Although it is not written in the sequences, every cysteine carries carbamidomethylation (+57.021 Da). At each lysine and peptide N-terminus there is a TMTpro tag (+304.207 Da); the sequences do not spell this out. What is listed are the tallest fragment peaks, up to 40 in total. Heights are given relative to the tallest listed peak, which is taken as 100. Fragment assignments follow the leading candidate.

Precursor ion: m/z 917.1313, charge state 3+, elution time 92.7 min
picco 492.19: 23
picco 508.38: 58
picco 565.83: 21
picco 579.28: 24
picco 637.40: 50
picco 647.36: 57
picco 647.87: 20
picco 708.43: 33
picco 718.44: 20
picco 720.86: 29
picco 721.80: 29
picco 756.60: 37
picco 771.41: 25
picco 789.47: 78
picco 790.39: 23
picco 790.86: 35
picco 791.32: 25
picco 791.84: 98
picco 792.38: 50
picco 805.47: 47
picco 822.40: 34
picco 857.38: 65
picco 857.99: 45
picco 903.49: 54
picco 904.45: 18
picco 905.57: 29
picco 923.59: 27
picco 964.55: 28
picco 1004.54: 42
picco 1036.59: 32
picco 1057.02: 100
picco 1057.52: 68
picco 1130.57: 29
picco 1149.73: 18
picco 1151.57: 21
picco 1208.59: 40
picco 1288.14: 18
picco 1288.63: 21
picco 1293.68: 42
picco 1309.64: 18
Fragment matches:
492.19 → y4
579.28 → y5
789.47 → y7
903.49 → y8
1004.54 → y9
1151.57 → y10
1208.59 → y11
1309.64 → y12
718.44 → b4
805.47 → b5
1130.57 → b8
565.83 → b8++
1293.68 → b9
1288.63 → b21++
771.41 → b11++ or y7-H2O
790.39 → y7 M+1
904.45 → y8 M+1
Ranked matches:
* TSPQSPDLYFTGFTNPISGM[Oxidation]LR (99%)
PTMs: oxidation on M20
Molecular formula: C117[13C]7H190N28[15N]2O38S
Theoretical neutral mass: 2748.3754 Da
Precursor error: -1.2 ppm
Intensity explained: 36%
Protein match: Putative monooxygenase (KY5_3534, A0A291QA95)
Position in protein: 349-370
Measured neutral mass: 2748.372 Da

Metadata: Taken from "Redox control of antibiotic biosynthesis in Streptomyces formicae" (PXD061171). Sample origin: Streptomyces formicae. Recorded for this sample: material: whole-cell biomass; medium: SFM agar; time: 5 days growth. Digest: trypsin. Fragment spectra were generated by CID and measured on Orbitrap Eclipse. Fragment masses are of low resolution, good to about 0.5 m/z.